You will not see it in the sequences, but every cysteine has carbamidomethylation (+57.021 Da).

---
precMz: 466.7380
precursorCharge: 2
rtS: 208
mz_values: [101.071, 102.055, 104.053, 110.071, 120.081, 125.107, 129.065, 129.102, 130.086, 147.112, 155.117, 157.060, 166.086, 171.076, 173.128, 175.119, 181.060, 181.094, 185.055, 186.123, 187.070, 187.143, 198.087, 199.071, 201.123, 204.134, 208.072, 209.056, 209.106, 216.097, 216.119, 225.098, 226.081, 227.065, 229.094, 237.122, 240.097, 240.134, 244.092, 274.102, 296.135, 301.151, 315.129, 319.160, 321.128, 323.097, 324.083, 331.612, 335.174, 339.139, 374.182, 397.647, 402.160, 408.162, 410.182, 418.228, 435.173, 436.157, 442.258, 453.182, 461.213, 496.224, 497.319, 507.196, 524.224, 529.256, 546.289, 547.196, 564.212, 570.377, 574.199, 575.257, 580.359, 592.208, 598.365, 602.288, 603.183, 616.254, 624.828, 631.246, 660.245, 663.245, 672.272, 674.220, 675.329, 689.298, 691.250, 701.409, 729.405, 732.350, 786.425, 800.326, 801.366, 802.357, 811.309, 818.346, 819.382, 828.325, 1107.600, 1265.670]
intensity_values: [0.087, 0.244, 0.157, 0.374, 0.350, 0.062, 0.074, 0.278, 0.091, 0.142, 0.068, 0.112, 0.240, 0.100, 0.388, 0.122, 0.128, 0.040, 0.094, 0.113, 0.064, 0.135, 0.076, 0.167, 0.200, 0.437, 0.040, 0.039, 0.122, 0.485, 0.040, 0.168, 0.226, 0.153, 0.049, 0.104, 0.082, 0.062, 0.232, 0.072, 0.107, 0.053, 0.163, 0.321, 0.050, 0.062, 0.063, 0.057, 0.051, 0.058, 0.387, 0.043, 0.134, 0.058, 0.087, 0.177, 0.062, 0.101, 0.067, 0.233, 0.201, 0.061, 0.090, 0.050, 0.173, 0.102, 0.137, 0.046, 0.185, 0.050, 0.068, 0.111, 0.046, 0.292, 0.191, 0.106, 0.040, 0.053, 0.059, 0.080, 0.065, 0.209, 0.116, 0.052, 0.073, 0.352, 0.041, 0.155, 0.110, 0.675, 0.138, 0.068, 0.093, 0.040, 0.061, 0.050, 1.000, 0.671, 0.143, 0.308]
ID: LSGEQVDGK (99%)
Modifications: none | Calculated mass: 931.4611 Da | Error: +0.4 ppm | Bond coverage: 8 of 8 | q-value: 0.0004 | Observed mass: 931.461 Da
Fragment ions: 101.071 -> imm Q, 102.055 -> imm E, 129.102 -> y1-H2O, 130.086 -> y1-NH3, 147.112 -> y1, 173.128 -> a2, 186.123 -> y2-H2O, 201.123 -> b2, 204.134 -> y2, 240.134 -> b3-H2O, 274.102 -> internal-SGE, 301.151 -> y3-H2O, 315.129 -> internal-GEQ, 319.160 -> y3, 402.160 -> internal-SGEQ, 418.228 -> y4, 529.256 -> y5-NH3, 546.289 -> y5, 675.329 -> y6, 732.350 -> y7, 801.366 -> y8-H2O, 802.357 -> y8-NH3, 819.382 -> y8

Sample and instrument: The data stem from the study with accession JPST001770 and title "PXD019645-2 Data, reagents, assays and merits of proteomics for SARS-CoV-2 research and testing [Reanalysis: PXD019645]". Digestion enzyme: trypsin. The spectra were recorded on Orbitrap Fusion Lumos.